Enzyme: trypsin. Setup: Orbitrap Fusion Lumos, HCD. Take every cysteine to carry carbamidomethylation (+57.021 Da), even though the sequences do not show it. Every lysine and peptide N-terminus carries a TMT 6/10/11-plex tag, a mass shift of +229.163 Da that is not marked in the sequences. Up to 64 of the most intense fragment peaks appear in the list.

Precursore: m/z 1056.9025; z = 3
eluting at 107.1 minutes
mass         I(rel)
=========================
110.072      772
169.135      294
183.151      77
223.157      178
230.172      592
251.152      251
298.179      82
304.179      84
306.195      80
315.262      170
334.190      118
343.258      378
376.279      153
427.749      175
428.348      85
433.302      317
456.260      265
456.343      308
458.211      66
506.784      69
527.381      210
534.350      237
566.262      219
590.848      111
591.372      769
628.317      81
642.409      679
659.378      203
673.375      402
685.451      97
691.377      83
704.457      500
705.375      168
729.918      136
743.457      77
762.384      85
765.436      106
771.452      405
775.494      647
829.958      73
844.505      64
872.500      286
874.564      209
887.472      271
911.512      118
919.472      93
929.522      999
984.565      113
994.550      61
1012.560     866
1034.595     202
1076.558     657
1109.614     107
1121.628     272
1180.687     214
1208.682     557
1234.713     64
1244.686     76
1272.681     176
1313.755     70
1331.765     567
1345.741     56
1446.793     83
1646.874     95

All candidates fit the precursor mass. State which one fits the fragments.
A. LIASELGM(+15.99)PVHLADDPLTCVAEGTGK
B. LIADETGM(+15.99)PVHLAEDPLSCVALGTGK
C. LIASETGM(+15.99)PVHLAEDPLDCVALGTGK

Option B, LIADETGM(+15.99)PVHLAEDPLSCVALGTGK.

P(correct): 0.99
Annotated peaks: 376.28 = y(1), 433.30 = y(2), 534.35 = y(3), 591.37 = y(4), 704.46 = y(5), 775.49 = y(6), 874.56 = y(7), 1034.60 = y(8), 1121.63 = y(9), 1234.71 = y(10), 1331.77 = y(11), 1446.79 = y(12), 1646.87 = y(14), 343.26 = b(1), 456.34 = b(2), 527.38 = b(3), 642.41 = b(4), 771.45 = b(5), 872.50 = b(6), 929.52 = b(7), 1076.56 = b(8), 1272.68 = b(10), 705.38 = b(11)++, 919.47 = b(15)++, 1313.76 = y(11)-H2O, 911.51 = b(7)-H2O, 1012.56 = b(8)-CH4SO, 1109.61 = b(9)-CH4SO, 1208.68 = b(10)-CH4SO, 1345.74 = b(11)-CH4SO, 315.26 = a(1), 428.35 = a(2), 743.46 = a(5), 844.51 = a(6), 1244.69 = a(10), 223.16 = internal-HL-CO, 251.15 = internal-HL, 298.18 = internal-PLS, 334.19 = internal-PVH, 458.21 = internal-PLSC, 628.32 = internal-PLSCVA, 110.07 = immonium H, 230.17 = intact tag